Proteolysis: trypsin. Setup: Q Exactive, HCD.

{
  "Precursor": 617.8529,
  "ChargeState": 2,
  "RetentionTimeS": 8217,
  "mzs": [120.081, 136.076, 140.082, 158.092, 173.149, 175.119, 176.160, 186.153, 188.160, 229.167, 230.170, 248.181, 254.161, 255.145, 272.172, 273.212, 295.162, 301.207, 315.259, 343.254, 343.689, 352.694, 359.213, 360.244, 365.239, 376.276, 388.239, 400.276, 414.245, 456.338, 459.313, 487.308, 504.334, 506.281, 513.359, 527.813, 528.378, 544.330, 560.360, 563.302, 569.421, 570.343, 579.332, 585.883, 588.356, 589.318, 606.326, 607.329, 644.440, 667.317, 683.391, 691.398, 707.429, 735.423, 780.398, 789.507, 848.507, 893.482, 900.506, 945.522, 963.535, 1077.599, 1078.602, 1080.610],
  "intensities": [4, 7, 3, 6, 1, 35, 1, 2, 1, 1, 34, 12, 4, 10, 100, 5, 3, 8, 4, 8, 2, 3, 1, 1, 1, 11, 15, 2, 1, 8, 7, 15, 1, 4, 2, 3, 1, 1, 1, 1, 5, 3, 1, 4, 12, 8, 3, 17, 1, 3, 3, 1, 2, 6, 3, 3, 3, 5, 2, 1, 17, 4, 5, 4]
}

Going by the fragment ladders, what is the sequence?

Neutral mass 1233.691 Da (precursor m/z 617.8529, 2+).

Beginning at a proton (1.007), read the b ions from the N-terminus:
b1 301.207: +300.200 = A with the terminal +229.16
b2 388.239: +87.032 = S
b3 487.308: +99.069 = V
b4 588.356: +101.048 = T
b5 735.423: +147.067 = F
b6 848.507: +113.084 = L/I
b7 963.535: +115.028 = D
Remainder from the last b ion to MH+ minus water: 253.15 = a gap that fits P + R (order open)

Together the steps give [TMT6plex]-ASVTFLD<gap 253.15>, with each open stretch written as its mass. L = Leu or Ile.

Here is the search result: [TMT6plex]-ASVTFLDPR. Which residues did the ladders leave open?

253.15: PR, 253.154 by calculation
The whole peptide comes to 1233.692 Da, against 1233.691 measured.

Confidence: 0.99
Peaks accounted for: 120.081 is F immonium | 158.092 is y1-NH3 | 175.119 is y1 | 230.170 is tag ion | 254.161 is y2-H2O | 255.145 is y2-NH3 | 272.172 is y2 | 273.212 is a1 | 301.207 is b1 | 360.244 is a2 | 388.239 is b2 | 459.313 is a3 | 487.308 is b3 | 560.360 is a4 | 570.343 is b4-H2O | 588.356 is b4 | 707.429 is a5 | 735.423 is b5 | 848.507 is b6 | 945.522 is b7-H2O | 963.535 is b7
Likely interfering peptide: [TMT6plex]-LLIYGASNR/2 at m/z 618.37, with 456.338 is b2 | 569.421 is b3 | 667.317 is y6 | 780.398 is y7 | 789.507 is b5 | 893.482 is y8